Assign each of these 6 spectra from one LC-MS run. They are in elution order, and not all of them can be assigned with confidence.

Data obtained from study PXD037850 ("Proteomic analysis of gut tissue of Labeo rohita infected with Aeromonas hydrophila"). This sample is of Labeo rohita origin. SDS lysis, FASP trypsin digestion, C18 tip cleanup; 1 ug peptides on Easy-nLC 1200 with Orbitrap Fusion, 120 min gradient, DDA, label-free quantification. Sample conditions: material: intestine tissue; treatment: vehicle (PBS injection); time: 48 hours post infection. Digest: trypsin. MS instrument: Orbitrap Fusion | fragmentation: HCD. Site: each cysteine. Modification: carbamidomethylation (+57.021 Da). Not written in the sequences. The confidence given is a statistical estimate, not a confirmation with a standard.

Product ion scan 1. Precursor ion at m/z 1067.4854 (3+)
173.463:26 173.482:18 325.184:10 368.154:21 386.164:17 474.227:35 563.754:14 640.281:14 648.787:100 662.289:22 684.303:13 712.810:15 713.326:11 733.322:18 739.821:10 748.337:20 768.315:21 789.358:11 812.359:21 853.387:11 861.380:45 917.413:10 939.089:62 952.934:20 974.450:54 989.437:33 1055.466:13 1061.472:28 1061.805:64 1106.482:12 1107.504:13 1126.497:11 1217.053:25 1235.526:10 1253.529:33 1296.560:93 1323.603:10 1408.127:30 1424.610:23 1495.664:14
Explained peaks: 648.787 y13²⁺, 1296.560 y13, 1061.805 p-NH3³⁺, 974.450 y22²⁺, 861.380 y9, 474.227 y4, 989.437 y10, 1253.529 b14, 1408.127 y31²⁺, 1061.472 p-H2O³⁺, 1217.053 y27²⁺, 1424.610 y15, 662.289 y6, 812.359 y18²⁺, 368.154 b5-H2O, 768.315 b9, 952.934 b23²⁺, 748.337 y16²⁺, 733.322 y7, 386.164 b5, 712.810 y15²⁺, 563.754 y11²⁺, 640.281 y13-NH3²⁺, 1495.664 y16, 684.303 y14²⁺, 1106.482 b26²⁺, 1126.497 y11, 789.358 b18²⁺, 853.387 b20²⁺, 739.821 b17²⁺, 325.184 int. PGAV, 917.413 b22²⁺, 1235.526 b14-H2O
ID: GPSGSP[Oxidation]GPDGNKGEPGAVGAAGAP[Oxidation]GHQGAAGMP[Oxidation]GER
Confidence: long shot, 35%
Close rivals: something unlisted - likely, 65%

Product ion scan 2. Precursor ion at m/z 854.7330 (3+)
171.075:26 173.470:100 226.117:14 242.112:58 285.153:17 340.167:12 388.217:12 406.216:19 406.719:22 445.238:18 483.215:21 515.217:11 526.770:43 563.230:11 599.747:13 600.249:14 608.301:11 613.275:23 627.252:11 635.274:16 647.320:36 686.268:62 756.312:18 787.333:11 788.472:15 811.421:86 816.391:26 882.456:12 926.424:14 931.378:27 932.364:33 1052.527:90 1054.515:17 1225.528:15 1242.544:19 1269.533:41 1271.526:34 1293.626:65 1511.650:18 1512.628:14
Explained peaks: 1052.527 y12, 811.421 y9, 1293.626 y15, 242.112 int. SGP, 526.770 y12²⁺, 1269.533 b14, 647.320 y15²⁺, 931.378 b10, 171.075 int. P[Oxidation]G, 816.391 y19²⁺, 483.215 int. P[Oxidation]GAP[Oxidation]GA, 406.216 y9²⁺, 445.238 y5, 635.274 b14²⁺, 600.249 b13²⁺ iso1, 599.747 b13²⁺, 882.456 y10, 388.217 y4, 787.333 b8, 515.217 b5
ID: GDRGETGNSGPP[Oxidation]GAP[Oxidation]GAP[Oxidation]GAP[Oxidation]GPVGPSGK
Confidence: long shot, 35%
Close rivals: something unlisted - likely, 65%

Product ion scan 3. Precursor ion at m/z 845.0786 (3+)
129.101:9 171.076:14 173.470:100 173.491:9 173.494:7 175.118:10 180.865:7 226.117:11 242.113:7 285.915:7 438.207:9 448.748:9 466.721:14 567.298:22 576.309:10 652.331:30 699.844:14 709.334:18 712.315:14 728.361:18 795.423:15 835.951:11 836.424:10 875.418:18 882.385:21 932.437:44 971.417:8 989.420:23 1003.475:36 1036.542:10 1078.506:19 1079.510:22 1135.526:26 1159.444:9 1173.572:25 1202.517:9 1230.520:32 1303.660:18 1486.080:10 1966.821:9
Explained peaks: 932.437 y9, 1003.475 y10, 1135.526 b13, 1173.572 y12, 1079.510 b12 iso1, 882.385 b10, 1078.506 b12, 709.334 b16²⁺, 728.361 y15²⁺, 875.418 y8, 699.844 y14²⁺, 466.721 y9²⁺, 712.315 b8, 171.076 int. P[Oxidation]G, 226.117 int. PQ, 175.118 y1, 438.207 y8²⁺, 242.113 int. AGP[Oxidation]
ID: GDAGPKGEP[Oxidation]GPVGPQGLAGP[Oxidation]SGEEGKR
Confidence: toss-up, 40%
Close rivals: something unlisted - toss-up, 60%

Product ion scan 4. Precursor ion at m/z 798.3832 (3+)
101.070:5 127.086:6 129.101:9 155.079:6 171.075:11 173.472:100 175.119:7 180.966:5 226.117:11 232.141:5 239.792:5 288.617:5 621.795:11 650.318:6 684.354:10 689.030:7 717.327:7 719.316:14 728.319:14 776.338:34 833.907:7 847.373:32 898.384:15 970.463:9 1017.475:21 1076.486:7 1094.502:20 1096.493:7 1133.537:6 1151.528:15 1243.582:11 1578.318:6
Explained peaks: 776.338 y8, 847.373 y9, 1017.475 y11, 1094.502 b12, 898.384 b10, 1151.528 b13, 719.316 y7, 728.319 b8, 621.795 y13²⁺, 171.075 int. GP[Oxidation], 226.117 int. PQ, 129.101 y1-H2O, 717.327 b16²⁺, 1076.486 b12-H2O, 650.318 y14²⁺, 127.086 int. GP-CO, 155.079 int. GP, 101.070 imm. Q
ID: GDAGP[Oxidation]KGEP[Oxidation]GPVGPQGLAGP[Oxidation]SGEEGK
Confidence: long shot, 35%
Close rivals: something unlisted - likely, 65%

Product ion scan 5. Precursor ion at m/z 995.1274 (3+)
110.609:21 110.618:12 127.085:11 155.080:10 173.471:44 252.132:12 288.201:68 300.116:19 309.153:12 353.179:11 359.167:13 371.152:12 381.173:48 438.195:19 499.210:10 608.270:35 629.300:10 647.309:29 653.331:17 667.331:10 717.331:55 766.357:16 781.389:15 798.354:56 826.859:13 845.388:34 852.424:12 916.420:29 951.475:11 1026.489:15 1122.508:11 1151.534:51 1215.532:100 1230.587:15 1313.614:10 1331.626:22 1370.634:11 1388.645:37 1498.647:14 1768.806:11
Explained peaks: 1215.532 y13, 798.354 y17²⁺, 717.331 y7, 1151.534 y13-CH4SO, 381.173 int. PPGE, 1388.645 b16, 608.270 y13²⁺, 845.388 y9, 916.420 y10, 647.309 b8, 1331.626 b15, 300.116 int. GEP[Oxidation], 653.331 y7-CH4SO, 766.357 y17-CH4SO²⁺, 781.389 y9-CH4SO, 1026.489 b12, 1230.587 b14, 1498.647 y16, 359.167 y7²⁺, 826.859 y18²⁺, 309.153 b4, 852.424 y10-CH4SO, 371.152 int. P[Oxidation]GEA, 252.132 b3, 127.085 a2, 1370.634 b16-H2O, 353.179 int. TGPP, 1768.806 b20, 629.300 b8-H2O, 155.080 b2, 499.210 int. P[Oxidation]GEAGA, 1313.614 b15-H2O
ID: GPPGPPGSPGPQGFTGPPGEP[Oxidation]GEAGAP[Oxidation]GAM[Oxidation]GPR
Confidence: long shot, 30%
Close rivals: GPPGPPGSPGPQGFTGPPGEP[Oxidation]GEAGAP[Oxidation]GAMGP[Oxidation]R - long shot, 5%; something unlisted - likely, 65%
Too few site-determining ions to place the modification firmly.

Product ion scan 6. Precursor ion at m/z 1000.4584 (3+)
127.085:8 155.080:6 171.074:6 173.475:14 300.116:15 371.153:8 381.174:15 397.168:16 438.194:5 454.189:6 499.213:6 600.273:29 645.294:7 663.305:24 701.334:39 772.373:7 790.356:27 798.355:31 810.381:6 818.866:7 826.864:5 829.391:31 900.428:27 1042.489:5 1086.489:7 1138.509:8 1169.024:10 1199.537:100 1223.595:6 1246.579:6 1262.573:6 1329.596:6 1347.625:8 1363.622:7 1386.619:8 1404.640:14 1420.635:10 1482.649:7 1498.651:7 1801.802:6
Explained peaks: 1199.537 y13, 701.334 y7, 798.355 y17²⁺, 829.391 y9, 600.273 y13²⁺, 900.428 y10, 663.305 b8, 397.168 int. PP[Oxidation]GE, 300.116 int. P[Oxidation]GE, 1404.640 b16, 1169.024 y25²⁺, 1347.625 b15, 127.085 a2, 371.153 int. P[Oxidation]GEA, 645.294 b8-H2O, 1086.489 y12, 1498.651 y16, 772.373 y8, 499.213 int. P[Oxidation]GEAGA, 155.080 b2, 171.074 int. GP[Oxidation], 1246.579 b14, 826.864 y18²⁺, 1042.489 b12
ID: GPPGP[Oxidation]PGSPGPQGFTGPP[Oxidation]GEP[Oxidation]GEAGAP[Oxidation]GAMGPR
Confidence: long shot, 30%
Close rivals: something unlisted - likely, 70%